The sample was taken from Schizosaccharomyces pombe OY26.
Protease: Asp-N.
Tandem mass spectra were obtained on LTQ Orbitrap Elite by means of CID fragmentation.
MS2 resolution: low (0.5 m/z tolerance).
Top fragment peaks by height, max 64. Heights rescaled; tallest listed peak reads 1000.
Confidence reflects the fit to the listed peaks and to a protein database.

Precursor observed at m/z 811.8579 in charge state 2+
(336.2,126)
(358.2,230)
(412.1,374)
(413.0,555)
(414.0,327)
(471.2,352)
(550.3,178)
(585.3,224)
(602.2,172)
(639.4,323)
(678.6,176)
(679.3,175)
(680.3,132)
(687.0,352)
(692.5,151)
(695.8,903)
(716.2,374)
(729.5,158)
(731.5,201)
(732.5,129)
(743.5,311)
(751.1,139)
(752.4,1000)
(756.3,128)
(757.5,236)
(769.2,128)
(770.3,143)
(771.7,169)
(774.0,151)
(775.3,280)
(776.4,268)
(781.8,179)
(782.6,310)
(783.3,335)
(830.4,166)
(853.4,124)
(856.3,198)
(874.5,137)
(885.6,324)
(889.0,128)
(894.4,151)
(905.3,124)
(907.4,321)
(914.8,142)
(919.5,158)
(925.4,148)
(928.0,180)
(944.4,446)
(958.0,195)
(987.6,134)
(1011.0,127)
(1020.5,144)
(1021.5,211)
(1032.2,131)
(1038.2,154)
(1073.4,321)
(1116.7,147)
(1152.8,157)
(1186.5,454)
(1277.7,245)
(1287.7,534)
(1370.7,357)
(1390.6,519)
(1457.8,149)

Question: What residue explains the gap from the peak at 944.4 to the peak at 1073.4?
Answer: The spacing comes out at 129.0. That corresponds to glutamate (E), residue mass 129.0.

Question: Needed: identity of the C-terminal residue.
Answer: Glutamate, written E.

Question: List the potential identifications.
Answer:
1. [Acetyl]-ADEIMENVELTTSE (0.98)

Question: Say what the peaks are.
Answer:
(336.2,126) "y3"
(358.2,230) "b3"
(412.1,374) "none"
(413.0,555) "none"
(414.0,327) "none"
(471.2,352) "b4"
(550.3,178) "y5"
(585.3,224) "none"
(602.2,172) "b5"
(639.4,323) "none"
(678.6,176) "none"
(679.3,175) "none"
(680.3,132) "none"
(687.0,352) "none"
(692.5,151) "none"
(695.8,903) "none"
(716.2,374) "none"
(729.5,158) "none"
(731.5,201) "b6"
(732.5,129) "none"
(743.5,311) "none"
(751.1,139) "none"
(752.4,1000) "none"
(756.3,128) "none"
(757.5,236) "none"
(769.2,128) "none"
(770.3,143) "none"
(771.7,169) "none"
(774.0,151) "none"
(775.3,280) "none"
(776.4,268) "none"
(781.8,179) "none"
(782.6,310) "none"
(783.3,335) "none"
(830.4,166) "none"
(853.4,124) "none"
(856.3,198) "none"
(874.5,137) "y8-H2O"
(885.6,324) "none"
(889.0,128) "none"
(894.4,151) "none"
(905.3,124) "none"
(907.4,321) "none"
(914.8,142) "none"
(919.5,158) "none"
(925.4,148) "none"
(928.0,180) "none"
(944.4,446) "b8"
(958.0,195) "none"
(987.6,134) "none"
(1011.0,127) "none"
(1020.5,144) "none"
(1021.5,211) "y9"
(1032.2,131) "none"
(1038.2,154) "none"
(1073.4,321) "b9"
(1116.7,147) "none"
(1152.8,157) "none"
(1186.5,454) "b10"
(1277.7,245) "none"
(1287.7,534) "b11"
(1370.7,357) "b12-H2O"
(1390.6,519) "none"
(1457.8,149) "none"